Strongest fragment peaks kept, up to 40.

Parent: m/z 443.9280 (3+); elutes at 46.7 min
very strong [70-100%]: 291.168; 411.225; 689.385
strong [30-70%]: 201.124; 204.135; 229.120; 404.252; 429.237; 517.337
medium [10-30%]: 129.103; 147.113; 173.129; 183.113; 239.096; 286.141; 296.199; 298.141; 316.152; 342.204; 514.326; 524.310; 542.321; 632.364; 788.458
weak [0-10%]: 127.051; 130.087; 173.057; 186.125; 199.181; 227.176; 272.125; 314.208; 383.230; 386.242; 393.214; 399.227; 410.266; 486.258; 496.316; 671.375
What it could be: {"LDLSLVGDLLSGK": "very high"}
Formula: C59H104N14O20; Calculated monoisotopic mass: 1328.7551 Da; Matched intensity: 89%; Taxon: Equus caballus; Measured neutral mass: 1328.762 Da; Order not fixed by the main ion series: L1-D2
Ion assignments: 147.113 is y1 +K; 204.135 is y2 +G; 291.168 is y3 +S; 404.252 is y4 +L; 517.337 is y5 +L; 632.364 is y6 +D; 689.385 is y7 +G; 788.458 is y8 +V; 229.120 is b2 +LD; 342.204 is b3 +L; 429.237 is b4 +S; 542.321 is b5 +L; 129.103 is y1-H2O; 130.087 is y1-NH3; 186.125 is y2-H2O; 386.242 is y4-H2O; 671.375 is y7-H2O; 411.225 is b4-H2O; 524.310 is b5-H2O; 201.124 is a2; 314.208 is a3; 514.326 is a5; 173.057 is int(GD); 199.181 is int(LL-CO); 227.176 is int(LL); 272.125 is int(VGD); 286.141 is int(GDL); 298.141 is int(DLS-H2O); 316.152 is int(DLS); 399.227 is int(GDLL)

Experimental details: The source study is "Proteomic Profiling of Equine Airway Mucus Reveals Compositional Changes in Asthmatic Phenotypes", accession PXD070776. The sample analysed here came from Equus caballus. The proteins had been digested by trypsin. Spectra were acquired by HCD fragmentation; the instrument was Q Exactive HF.